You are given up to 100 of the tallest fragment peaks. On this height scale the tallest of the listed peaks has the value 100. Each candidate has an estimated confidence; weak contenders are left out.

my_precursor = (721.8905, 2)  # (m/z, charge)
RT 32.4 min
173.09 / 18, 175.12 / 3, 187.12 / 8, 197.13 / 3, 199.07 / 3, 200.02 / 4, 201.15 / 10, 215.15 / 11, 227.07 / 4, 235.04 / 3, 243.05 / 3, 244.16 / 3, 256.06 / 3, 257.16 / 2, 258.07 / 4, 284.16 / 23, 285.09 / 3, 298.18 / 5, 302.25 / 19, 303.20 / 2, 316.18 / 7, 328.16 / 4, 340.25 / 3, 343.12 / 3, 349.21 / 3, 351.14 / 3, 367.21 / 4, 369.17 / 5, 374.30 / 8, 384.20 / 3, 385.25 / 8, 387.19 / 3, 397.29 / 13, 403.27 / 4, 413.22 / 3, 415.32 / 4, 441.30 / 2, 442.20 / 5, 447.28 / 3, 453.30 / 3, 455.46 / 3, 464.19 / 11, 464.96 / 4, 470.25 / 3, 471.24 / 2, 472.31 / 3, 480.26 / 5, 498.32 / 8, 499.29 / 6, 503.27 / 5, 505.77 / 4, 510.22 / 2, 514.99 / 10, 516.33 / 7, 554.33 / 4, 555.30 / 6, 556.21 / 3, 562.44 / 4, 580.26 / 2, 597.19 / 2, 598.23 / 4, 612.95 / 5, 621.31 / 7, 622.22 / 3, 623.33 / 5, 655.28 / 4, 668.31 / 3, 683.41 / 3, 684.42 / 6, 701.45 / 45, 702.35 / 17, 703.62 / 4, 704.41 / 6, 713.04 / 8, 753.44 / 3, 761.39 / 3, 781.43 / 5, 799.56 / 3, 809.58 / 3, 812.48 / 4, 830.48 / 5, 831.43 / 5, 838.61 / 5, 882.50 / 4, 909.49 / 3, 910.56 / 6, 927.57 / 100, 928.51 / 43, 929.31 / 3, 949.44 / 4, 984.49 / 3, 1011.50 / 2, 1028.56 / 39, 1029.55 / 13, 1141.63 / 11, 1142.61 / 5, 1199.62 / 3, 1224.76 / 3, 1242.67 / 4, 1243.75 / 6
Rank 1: SLTLTPEPTENLK, almost certain, 99%
Theoretical neutral mass: 1441.7664 Da | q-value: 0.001 | Order taken from the database: S1-L2, P8-T9, N11-K13
What each peak is: a(2) at 173.09; b(2) at 201.15; b(3)-H2O at 284.16; b(3) at 302.25; y(3) at 374.30; b(4)-H2O at 397.29; b(4) at 415.32; y(8)(2+) at 464.19; b(5)-H2O at 498.32; y(4) at 503.27; y(9)(2+) at 514.99; b(5) at 516.33; y(6)-H2O at 683.41; y(6)-NH3 at 684.42; y(6) at 701.45; y(6) iso1 at 702.35; prec-H2O(2+) at 713.04; y(7)-H2O at 812.48; y(7) at 830.48; y(8)-H2O at 909.49; y(8) at 927.57; y(8) iso1 at 928.51; y(9)-NH3 at 1011.50; y(9) at 1028.56; y(9) iso1 at 1029.55; y(10) at 1141.63; y(10) iso1 at 1142.61; y(11)-H2O at 1224.76; y(11) at 1242.67

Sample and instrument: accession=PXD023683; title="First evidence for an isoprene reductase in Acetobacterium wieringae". Pooled cell aggregates bead-beaten, 30 kDa filter washed, FASP with DTT/iodoacetamide and trypsin; nanoLC C18 30 min gradient, Orbitrap Fusion Lumos positive ESI data-dependent acquisition, label-free. Sample conditions: organism: enrichment culture (Acetobacterium wieringae and Comamonas sp.); material: cells; medium: H2/bicarbonate minimal medium; treatment: isoprene; time: 10 days. Enzyme: trypsin. The spectra come from Orbitrap Fusion Lumos, and fragmentation was by HCD. Expect fragment mass errors of up to 0.5 m/z.